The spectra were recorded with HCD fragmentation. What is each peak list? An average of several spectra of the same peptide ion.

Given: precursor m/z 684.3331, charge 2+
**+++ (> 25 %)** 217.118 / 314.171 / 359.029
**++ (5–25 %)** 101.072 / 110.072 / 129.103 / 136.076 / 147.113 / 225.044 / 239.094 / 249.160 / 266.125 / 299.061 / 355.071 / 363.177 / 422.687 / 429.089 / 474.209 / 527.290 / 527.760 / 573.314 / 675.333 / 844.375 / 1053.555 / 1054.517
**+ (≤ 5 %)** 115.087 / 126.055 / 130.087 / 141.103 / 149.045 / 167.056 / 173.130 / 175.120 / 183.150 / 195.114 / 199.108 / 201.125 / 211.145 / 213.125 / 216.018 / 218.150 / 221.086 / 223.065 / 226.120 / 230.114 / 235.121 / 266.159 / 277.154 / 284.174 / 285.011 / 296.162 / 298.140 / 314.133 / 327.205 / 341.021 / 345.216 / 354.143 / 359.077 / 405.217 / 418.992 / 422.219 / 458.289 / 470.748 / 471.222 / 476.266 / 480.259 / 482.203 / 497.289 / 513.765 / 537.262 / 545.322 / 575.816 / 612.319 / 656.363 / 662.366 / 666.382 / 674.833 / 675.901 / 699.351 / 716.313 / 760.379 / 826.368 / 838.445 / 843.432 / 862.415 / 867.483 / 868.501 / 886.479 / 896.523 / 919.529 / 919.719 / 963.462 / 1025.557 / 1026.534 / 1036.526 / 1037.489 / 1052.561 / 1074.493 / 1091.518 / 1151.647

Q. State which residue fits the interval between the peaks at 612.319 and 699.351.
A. gap=87.032; residue=serine (S); residue mass=87.032

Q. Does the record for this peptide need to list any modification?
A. Reportable modification: yes; deamidation on N7.

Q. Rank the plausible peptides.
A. YLQTYSN(+0.98)NVHK
Match confidence: high

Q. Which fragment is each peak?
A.
immonium Q 101.072
immonium H 110.072
y1-H2O 129.103
y1-NH3 130.087
immonium Y 136.076
y1 147.113
a2 249.160
b2 277.154
y2 284.174
b3 405.217
y4-NH3 480.259
y4 497.289
y9-H2O++ 537.262
y5 612.319
prec-H2O++ 675.333
y6 699.351
y7 862.415
y8 963.462
y9-NH3 1074.493
y9 1091.518

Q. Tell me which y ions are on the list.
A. y1, y2, y4, y5, y6, y7, y8 and y9.

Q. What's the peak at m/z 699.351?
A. The identity of the m/z 699.351 peak is y6: the last 6 residues (SNNVHK), charge 1+.